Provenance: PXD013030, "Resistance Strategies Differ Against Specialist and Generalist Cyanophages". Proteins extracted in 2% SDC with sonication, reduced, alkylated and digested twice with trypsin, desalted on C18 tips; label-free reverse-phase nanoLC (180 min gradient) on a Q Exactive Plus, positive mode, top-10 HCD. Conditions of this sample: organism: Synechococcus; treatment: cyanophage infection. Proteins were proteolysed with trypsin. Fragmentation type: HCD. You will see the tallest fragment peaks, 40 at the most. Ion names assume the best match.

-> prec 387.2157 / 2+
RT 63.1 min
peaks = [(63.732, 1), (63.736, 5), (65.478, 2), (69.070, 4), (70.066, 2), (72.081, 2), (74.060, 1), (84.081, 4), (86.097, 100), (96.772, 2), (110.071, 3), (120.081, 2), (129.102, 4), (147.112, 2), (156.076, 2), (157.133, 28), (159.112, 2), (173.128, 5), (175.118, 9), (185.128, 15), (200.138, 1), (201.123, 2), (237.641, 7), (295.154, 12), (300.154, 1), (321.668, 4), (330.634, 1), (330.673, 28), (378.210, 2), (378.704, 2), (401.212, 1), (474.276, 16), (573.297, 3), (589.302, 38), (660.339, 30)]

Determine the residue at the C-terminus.
R (arginine).

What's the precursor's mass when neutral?
From (m/z − 1.00728) × 2 we get 772.417 Da.

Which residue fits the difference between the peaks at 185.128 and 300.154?
The spacing comes out at 115.026. That corresponds to aspartate (D), residue mass 115.027.

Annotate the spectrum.
immonium K-NH3 at 84.08, immonium L/I at 86.10, a2 at 157.13, y1 at 175.12, b2 at 185.13, y4^2 at 237.64, y5^2 at 295.15, b3 at 300.15, y6-H2O^2 at 321.67, y6^2 at 330.67, precursor-H2O^2 at 378.21, precursor-NH3^2 at 378.70, y4 at 474.28, y5 at 589.30, y6 at 660.34

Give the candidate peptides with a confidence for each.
{"IADGNKR": "90%"}

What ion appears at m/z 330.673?
m/z 330.673 is labelled y6^2, which refers to the last 6 residues (ADGNKR), charge 2+.

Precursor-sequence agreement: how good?
Calc. m/z 387.2169, error -3.0 ppm.